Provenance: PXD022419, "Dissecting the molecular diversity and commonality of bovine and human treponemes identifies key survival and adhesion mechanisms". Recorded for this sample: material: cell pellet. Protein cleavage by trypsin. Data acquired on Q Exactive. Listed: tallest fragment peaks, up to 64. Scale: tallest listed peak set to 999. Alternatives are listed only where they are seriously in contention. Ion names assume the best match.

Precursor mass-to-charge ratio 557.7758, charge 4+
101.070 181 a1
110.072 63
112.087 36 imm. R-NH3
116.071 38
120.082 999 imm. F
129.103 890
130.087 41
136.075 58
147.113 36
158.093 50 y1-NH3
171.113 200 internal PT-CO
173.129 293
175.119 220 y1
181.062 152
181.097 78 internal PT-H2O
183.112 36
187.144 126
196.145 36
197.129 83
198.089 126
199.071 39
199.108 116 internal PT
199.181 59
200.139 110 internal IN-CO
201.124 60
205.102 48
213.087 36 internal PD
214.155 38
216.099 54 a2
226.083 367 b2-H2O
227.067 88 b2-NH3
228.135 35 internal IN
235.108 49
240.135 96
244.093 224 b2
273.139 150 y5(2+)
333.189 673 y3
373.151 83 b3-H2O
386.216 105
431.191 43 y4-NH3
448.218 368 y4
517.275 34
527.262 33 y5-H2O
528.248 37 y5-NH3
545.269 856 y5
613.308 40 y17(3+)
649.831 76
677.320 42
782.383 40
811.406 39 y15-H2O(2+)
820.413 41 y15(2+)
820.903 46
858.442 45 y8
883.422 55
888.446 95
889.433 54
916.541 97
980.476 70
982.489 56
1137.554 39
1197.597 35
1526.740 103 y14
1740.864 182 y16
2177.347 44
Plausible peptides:
1) QDFPTINDRAPDGQKPDGTR [99%]
Elemental formula: C93H146N30O34
Calculated mass: 2227.0618 Da
Source protein: Chemotaxis protein CheY (cheY, A0A0B7GSC5)
Measured neutral mass: 2227.074 Da